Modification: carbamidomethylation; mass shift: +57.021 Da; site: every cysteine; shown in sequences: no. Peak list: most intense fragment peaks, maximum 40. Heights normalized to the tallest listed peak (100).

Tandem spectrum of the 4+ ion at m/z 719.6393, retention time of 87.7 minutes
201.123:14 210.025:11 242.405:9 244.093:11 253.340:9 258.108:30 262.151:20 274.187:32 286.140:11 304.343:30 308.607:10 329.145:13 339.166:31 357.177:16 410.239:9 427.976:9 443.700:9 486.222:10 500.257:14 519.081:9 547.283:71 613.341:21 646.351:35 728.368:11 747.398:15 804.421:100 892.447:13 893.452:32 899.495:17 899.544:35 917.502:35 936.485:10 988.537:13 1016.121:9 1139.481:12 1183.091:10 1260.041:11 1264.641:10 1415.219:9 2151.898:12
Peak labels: [(201.12, "internal TV"), (258.11, "internal QE"), (262.15, "y2"), (286.14, "internal SPT"), (329.15, "internal QEA"), (339.17, "internal VQE-H2O"), (357.18, "internal VQE"), (547.28, "y5"), (646.35, "y6"), (747.40, "y7"), (804.42, "y8"), (899.50, "y9-H2O"), (899.54, "b8"), (917.50, "y9"), (988.54, "y10")]
Match: IRKPSVFAPSPTSYVQEALGTVGVESR - 0.90
Elemental formula: C128H207N35O40 | Calculated mass: 2874.5240 Da | Precursor error: +1.4 ppm | Bonds covered: 8 of 26 | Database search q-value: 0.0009 | Observed mass: 2874.528 Da | Order taken from the database: I1-A8, P9-E17, G23-E25, S26-R27

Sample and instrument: Digestion enzyme: trypsin. The experiment used Q Exactive as its mass spectrometer.